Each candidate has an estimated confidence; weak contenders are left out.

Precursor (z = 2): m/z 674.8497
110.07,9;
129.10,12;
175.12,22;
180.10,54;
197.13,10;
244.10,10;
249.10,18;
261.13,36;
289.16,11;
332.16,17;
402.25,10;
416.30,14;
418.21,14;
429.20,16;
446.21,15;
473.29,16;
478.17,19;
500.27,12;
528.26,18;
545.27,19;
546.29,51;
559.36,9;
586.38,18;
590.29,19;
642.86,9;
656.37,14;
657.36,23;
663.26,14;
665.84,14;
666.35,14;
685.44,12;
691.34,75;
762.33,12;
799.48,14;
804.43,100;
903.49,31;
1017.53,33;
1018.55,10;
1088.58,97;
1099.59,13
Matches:
- LM(+15.99)ANVITTAGADR - very strong
Modifications: oxidation on M2 | Chemical formula: C55H97N17O20S | Calculated mass: 1347.6816 Da | Error: +2.4 ppm | Explained intensity: 56% | Bonds covered: 8 of 12 | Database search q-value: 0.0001 | Protein match: Ribose-phosphate pyrophosphokinase (prs, A0A8S0WE65) | Protein positions: 113-125 | Species: Acididesulfobacillus acetoxydans | Observed mass: 1347.685 Da | Order not fixed by the main ion series: L1-M2, T8-A9, G10-D12
Peak labels: y1 = 175.12, y4 = 418.21, y6 = 590.29, y7 = 691.34, y8 = 804.43, y9 = 903.49, y10 = 1017.53, y11 = 1088.58, b2 = 261.13, b3 = 332.16, b4 = 446.21, b5 = 545.27, y10-18^2+ = 500.27, b2-64 = 197.13, p-18^2+ = 665.84, p-17^2+ = 666.35

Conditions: The analysed material came from Acididesulfobacillus acetoxydans. Recorded for this sample: strain: DSM 29876; material: cells; medium: anoxic basal medium with glycerol and yeast extract; time: mid-exponential phase; treatment: nitrate as electron acceptor (20 mM nitrate). Proteins were subjected to digestion with trypsin. Fragmentation: HCD; instrument: Orbitrap Exploris 480.